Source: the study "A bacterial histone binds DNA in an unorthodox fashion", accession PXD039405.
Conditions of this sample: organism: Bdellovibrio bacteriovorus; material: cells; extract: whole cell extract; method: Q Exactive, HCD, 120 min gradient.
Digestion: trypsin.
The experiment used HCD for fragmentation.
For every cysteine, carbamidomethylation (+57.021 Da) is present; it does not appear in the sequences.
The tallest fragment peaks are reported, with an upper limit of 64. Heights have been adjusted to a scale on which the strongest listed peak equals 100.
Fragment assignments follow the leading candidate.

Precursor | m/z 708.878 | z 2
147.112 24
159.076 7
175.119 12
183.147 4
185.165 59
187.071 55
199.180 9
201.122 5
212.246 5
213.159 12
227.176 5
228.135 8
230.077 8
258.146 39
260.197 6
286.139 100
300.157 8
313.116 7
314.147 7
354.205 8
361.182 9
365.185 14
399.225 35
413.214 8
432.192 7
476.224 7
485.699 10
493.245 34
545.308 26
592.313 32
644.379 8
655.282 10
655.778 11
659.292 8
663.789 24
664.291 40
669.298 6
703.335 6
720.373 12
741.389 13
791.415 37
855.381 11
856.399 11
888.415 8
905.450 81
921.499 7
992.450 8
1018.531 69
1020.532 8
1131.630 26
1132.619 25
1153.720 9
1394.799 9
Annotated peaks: 147.112: y1 +K; 365.185: y3 +SM; 493.245: y4 +Q; 592.313: y5 +V; 720.373: y6 +Q; 791.415: y7 +A; 905.450: y8 +N; 1018.531: y9 +L; 1131.630: y10 +L; 187.071: b2 +GE; 286.139: b3 +V; 399.225: b4 +L; 476.224: y4-NH3; 703.335: y6-NH3; 888.415: y8-NH3; 159.076: a2; 258.146: a3; 185.165: internal-VL-CO; 199.180: internal-LL-CO; 213.159: internal-VL; 227.176: internal-LL; 228.135: internal-LN; 314.147: internal-NAQ; 413.214: internal-NAQV
Putative peptide: GEVLLNAQVQSMK (99%)
PTMs: none
Explained intensity: 68%
Bonds covered: 10 of 12
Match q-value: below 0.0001
Protein match: AsmA-like C-terminal domain-containing protein (B9G79_08175, A0A1Z3N7U6)
Protein positions: 537-549
Organism: Bdellovibrio bacteriovorus
Measured neutral mass: 1415.741 Da